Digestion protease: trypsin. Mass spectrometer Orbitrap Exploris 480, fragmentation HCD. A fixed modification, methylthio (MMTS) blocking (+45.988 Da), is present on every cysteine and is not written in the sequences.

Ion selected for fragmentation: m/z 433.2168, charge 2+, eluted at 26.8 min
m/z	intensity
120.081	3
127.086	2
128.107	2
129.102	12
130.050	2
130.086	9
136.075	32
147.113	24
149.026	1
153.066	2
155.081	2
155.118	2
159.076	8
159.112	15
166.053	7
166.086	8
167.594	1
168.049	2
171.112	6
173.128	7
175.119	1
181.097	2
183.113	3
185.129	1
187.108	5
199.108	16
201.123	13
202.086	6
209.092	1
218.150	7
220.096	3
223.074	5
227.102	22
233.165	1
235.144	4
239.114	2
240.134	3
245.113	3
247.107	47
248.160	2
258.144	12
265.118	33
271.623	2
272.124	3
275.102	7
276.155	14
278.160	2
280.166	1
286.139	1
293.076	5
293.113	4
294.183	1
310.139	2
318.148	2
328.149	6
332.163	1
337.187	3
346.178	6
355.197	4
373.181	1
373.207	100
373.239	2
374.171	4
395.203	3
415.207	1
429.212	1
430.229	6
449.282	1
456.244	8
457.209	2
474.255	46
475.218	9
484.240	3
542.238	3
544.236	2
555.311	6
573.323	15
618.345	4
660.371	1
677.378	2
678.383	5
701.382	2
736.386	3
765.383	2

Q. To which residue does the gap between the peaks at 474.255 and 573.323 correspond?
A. Taking the difference yields 99.068, in agreement with valine (V), residue mass 99.068.

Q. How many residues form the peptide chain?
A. Length: 7 residues.

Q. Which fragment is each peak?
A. 373.207 (y3) | 474.255 (y4) | 265.118 (a2) | 136.075 (Y immonium) | 147.113 (y1) | 227.102 (int. PE) | 199.108 (int. TP) | 573.323 (y5) | 276.155 (y2) | 201.123 (int. VT) | 129.102 (y1-H2O) | 258.144 (y2-H2O) | 475.218 (b4-H2O) | 130.086 (y1-NH3) | 456.244 (y4-H2O) | 173.128 (int. VT-CO) | 275.102 (b2-H2O) | 328.149 (int. TPE) | 171.112 (int. TP-CO) | 555.311 (y5-H2O) | 355.197 (y3-H2O) | 293.113 (b2) | 374.171 (b3-H2O) | 183.113 (int. VT-H2O) | 736.386 (y6) | 310.139 (int. TPE-H2O) | 278.160 (y5-H2O^2) | 181.097 (int. TP-H2O) | 209.092 (int. PE-H2O)

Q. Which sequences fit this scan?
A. EYVTPEK
Assignment confidence: 99%

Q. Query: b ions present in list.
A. b2.

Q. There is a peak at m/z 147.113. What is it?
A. Ion: y1. m/z: 147.113. Corresponds to the last residue (K), charge 1+.

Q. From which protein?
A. Lipoyl synthase, chloroplastic (LIP1P, A0AAF6ATP4), residues 356 to 362.

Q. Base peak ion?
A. The signal at m/z 373.207 is annotated y3: the last 3 residues (PEK), charge 1+.